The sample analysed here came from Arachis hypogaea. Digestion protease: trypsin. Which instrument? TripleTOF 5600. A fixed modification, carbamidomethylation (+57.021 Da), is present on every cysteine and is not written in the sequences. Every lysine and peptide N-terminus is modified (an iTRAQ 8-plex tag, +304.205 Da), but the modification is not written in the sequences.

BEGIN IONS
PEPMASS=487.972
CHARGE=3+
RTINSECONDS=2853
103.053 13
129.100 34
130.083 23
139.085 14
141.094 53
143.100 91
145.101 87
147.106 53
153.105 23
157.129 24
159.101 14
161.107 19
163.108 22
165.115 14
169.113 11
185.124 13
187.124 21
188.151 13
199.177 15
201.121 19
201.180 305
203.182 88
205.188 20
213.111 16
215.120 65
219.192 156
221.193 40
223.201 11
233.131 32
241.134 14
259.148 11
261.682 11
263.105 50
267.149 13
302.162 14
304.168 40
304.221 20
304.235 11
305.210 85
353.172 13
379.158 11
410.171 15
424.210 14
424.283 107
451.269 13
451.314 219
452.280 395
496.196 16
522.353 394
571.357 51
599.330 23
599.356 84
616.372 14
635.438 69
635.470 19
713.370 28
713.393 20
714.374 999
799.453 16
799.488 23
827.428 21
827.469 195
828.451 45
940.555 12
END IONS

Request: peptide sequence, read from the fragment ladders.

For the precursor at m/z 487.972 in charge state 3+, the neutral mass is 1460.894 Da.

Here is the y series, read from the C-terminus and starting from water plus a proton (19.018):
y1 451.314: +432.296 = K(+304.21)
y2 522.353: +71.039 = A
y3 635.438: +113.085 = L/I
Delta mass, final y ion to intact peptide (MH+): 826.46 = an unread stretch

b ions, from the N-terminus, starting at a proton (1.007):
b1 452.280: +451.273 = F with the terminal +304.21
b2 599.356: +147.076 = F
b3 714.374: +115.018 = D
b4 827.469: +113.095 = L/I
b5 940.555: +113.086 = L/I
Whole peptide (MH+, less water) minus the last b ion: 503.34 = maybe A + K(+304.21); order not shown

Assigned peptide FFDLLAK, theoretical mass 1460.885 Da. The masses do not tell L from I, so that choice is not read from the ladders.

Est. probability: 99%
Explained peaks: 261.682 -> y(2)^2, 263.105 -> int. FD, 305.210 -> intact tag, 424.283 -> a(1), 451.314 -> y(1), 452.280 -> b(1), 522.353 -> y(2), 571.357 -> a(2), 599.356 -> b(2), 635.438 -> y(3), 714.374 -> b(3), 827.469 -> b(4), 940.555 -> b(5)